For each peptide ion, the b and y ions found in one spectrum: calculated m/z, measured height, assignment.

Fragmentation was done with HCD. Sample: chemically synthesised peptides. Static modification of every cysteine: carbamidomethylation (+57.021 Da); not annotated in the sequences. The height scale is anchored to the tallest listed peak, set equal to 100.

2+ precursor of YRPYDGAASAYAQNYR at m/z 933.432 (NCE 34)
1171.5491,100 [y11]
695.3148,97 [b5]
1546.6921,66 [y14]
320.1717,47 [b2]
175.1190,42 [y1]
1286.5760,22 [y12]
1286.5801,22 [b12]
972.4534,12 [y8]
1043.4905,11 [y9]
1052.4796,11 [b10]
773.8497,10 [y14²⁺]
814.3842,9 [y6]
1215.5430,9 [b11]
580.2838,9 [y4]
580.2878,9 [b4]
1449.6393,9 [y13]
338.1823,8 [y2]
885.4213,8 [y7]
1528.6815,7 [b14]
651.3209,6 [y5]
1414.6385,5 [b13]

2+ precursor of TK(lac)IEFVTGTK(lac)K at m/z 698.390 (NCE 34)
302.1711,100 [b2]
1094.6093,74 [y9]
981.5251,53 [y8]
606.3457,46 [y5]
852.4825,35 [y7]
705.4141,23 [y6]
505.2980,22 [y4]
415.2551,22 [b3]
347.2289,17 [y2]
147.1128,13 [y1]
448.2766,7 [y3]
544.2977,3 [b4]

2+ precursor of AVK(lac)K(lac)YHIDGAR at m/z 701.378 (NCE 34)
831.4108,100 [y7]
303.1775,83 [y3]
668.3475,75 [y6]
1031.5269,69 [y8]
616.3251,49 [y9²⁺]
371.2289,49 [b3]
1231.6429,42 [y9]
175.1190,40 [y1]
531.2885,30 [y5]
418.2045,23 [y4]
171.1128,21 [b2]
665.8593,12 [y10²⁺]
871.4672,11 [b6]
334.6774,6 [y6²⁺]

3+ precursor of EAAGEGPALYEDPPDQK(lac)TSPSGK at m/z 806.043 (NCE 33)
607.3066,100 [y11²⁺]
1213.6060,52 [y11]
1116.5531,44 [y10]
388.2191,34 [y4]
475.2511,19 [y5]
576.2988,18 [y6]
558.7802,18 [y10²⁺]
796.3835,14 [b9]
204.1343,13 [y2]
1019.5004,11 [y9]
776.4149,10 [y7]
683.2995,9 [b8]
147.1128,9 [y1]
291.1663,7 [y3]
904.4734,6 [y8]
201.0870,6 [b2]
1328.6328,6 [y12]
1203.5165,4 [b12]
959.4469,4 [b10]
458.1881,3 [b5]
1620.7388,3 [y14]
515.2096,3 [b6]
329.1456,3 [b4]
729.3414,3 [y13²⁺]
664.8201,3 [y12²⁺]
272.1241,2 [b3]

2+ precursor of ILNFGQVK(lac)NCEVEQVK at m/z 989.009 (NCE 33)
227.1754,100 [b2]
341.2183,97 [b3]
503.2824,81 [y4]
602.3508,39 [y5]
147.1128,36 [y1]
374.2398,34 [y3]
246.1812,33 [y2]
731.3934,22 [y6]
673.3668,22 [b6]
488.2867,20 [b4]
772.4352,18 [b7]
1489.7316,15 [y12]

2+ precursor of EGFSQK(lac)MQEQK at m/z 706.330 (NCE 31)
663.3130,100 [y5]
863.4291,86 [y6]
1078.5198,71 [y8]
532.2725,57 [y4]
147.1128,56 [y1]
187.0713,51 [b2]
404.2140,38 [y3]
275.1714,34 [y2]
991.4877,22 [y7]
334.1397,13 [b3]
496.2475,12 [y7²⁺]
539.7635,11 [y8²⁺]
332.1602,10 [y5²⁺]
432.2182,8 [y6²⁺]
749.3464,7 [b6]
504.7264,6 [b8²⁺]
421.1718,5 [b4]
613.2977,4 [y9²⁺]
549.2303,3 [b5]
1282.6096,3 [y10]
1225.5881,3 [y9]
1137.4882,3 [b9]
1008.4455,2 [b8]
880.3869,2 [b7]

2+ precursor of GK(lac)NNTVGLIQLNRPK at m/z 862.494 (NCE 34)
1038.6418,100 [y9]
1137.7102,38 [y10]
868.5363,30 [y7]
755.4523,28 [y6]
258.1448,24 [b2]
1238.7579,20 [y11]
1466.8438,15 [y13]
981.6204,14 [y8]
627.3937,12 [y5]
514.3096,12 [y4]
372.1878,8 [b3]
587.2784,7 [b5]
244.1656,6 [y2]
400.2667,6 [y3]
486.2307,5 [b4]
1352.8009,5 [y12]
733.9255,5 [y13²⁺]
147.1128,3 [y1]
519.8246,2 [y9²⁺]
686.3468,2 [b6]
1480.8230,2 [b13]
676.9041,1 [y12²⁺]

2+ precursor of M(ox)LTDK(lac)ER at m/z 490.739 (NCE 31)
720.3522,100 [y5]
619.3046,33 [y4]
261.1267,25 [b2]
504.2776,19 [y3]
175.1190,15 [y1]
833.4363,14 [y6]
304.1616,10 [y2]
362.1744,4 [b3]
310.1559,1 [y4²⁺]
339.1624,1 [b5²⁺]
677.3174,1 [b5]
417.2218,1 [y6²⁺]
477.2014,1 [b4]

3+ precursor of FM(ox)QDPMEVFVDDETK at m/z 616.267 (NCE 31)
853.3938,100 [y7]
706.3254,98 [y6]
607.2570,75 [y5]
538.1966,59 [b4]
895.3325,53 [b7]
492.2300,49 [y4]
147.1128,44 [y1]
952.4622,42 [y8]
295.1111,31 [b2]
248.1605,29 [y2]
423.1697,22 [b3]
766.2899,20 [b6]
635.2494,19 [b5]
994.4009,19 [b8]
427.2005,17 [y7²⁺]
1081.5048,13 [y9]
377.2031,11 [y3]
304.1321,6 [y5²⁺]
1141.4692,2 [b9]

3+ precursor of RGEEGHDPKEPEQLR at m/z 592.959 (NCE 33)
781.3223,100 [b7]
642.3569,64 [y5]
498.7773,51 [y8²⁺]
771.3995,36 [y6]
391.1648,24 [b7²⁺]
996.5472,20 [y8]
450.2509,9 [y7²⁺]
899.4945,9 [y7]
568.2599,8 [b10²⁺]
333.6513,7 [b6²⁺]
666.2954,7 [b6]
529.2365,6 [b5]
503.7387,4 [b9²⁺]
175.1190,4 [y1]
472.2150,4 [b4]
416.2616,4 [y3]
321.6821,3 [y5²⁺]
545.3042,2 [y4]
343.1725,2 [b3]
439.6912,1 [b8²⁺]
1111.5742,1 [y9]
556.2908,1 [y9²⁺]
288.2030,1 [y2]
1135.5127,1 [b10]
810.8843,1 [y14²⁺]
745.3369,1 [b13²⁺]
653.3309,1 [y11²⁺]
717.8522,1 [y12²⁺]
1006.4701,1 [b9]
878.3751,1 [b8]
801.8790,1 [b14²⁺]
214.1299,1 [b2]
616.7864,1 [b11²⁺]

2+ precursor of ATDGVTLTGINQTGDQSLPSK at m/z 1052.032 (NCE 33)
331.1976,100 [y3]
1344.6754,47 [y13]
1445.7230,44 [y14]
1174.5698,40 [y11]
345.1405,27 [b4]
234.1448,21 [y2]
831.4207,20 [y8]
932.4683,20 [y9]
659.3723,18 [y6]
1659.8549,16 [y16]
1558.8071,14 [y15]
444.2816,13 [y4]
147.1128,12 [y1]
444.2089,12 [b5]
531.3137,11 [y5]
545.2566,10 [b6]
1287.6539,10 [y12]
173.0921,8 [b2]
1060.5270,8 [y10]
723.3652,5 [y14²⁺]
774.3992,5 [y7]
816.4098,4 [b9]
658.3406,4 [b7]
288.1190,3 [b3]

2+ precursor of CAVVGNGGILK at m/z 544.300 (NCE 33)
658.3882,100 [y7]
331.1435,19 [b3]
601.3668,15 [y6]
487.2333,6 [b5]
430.2119,2 [b4]
941.4873,1 [b10]
828.4033,1 [b9]
301.1870,1 [y6²⁺]
147.1128,1 [y1]

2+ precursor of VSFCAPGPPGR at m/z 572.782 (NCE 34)
580.3202,100 [y6]
651.3573,28 [y7]
811.3879,23 [y8]
958.4564,12 [y9]
1045.4884,9 [y10]
483.2674,8 [y5]
426.2459,7 [y4]
290.6637,6 [y6²⁺]
187.1077,5 [b2]
175.1190,3 [y1]
329.1932,2 [y3]
232.1404,1 [y2]
494.2068,1 [b4]
334.1761,1 [b3]
326.1823,1 [y7²⁺]
565.2439,1 [b5]
406.1976,1 [y8²⁺]
479.7318,1 [y9²⁺]
719.3181,1 [b7]
242.1373,1 [y5²⁺]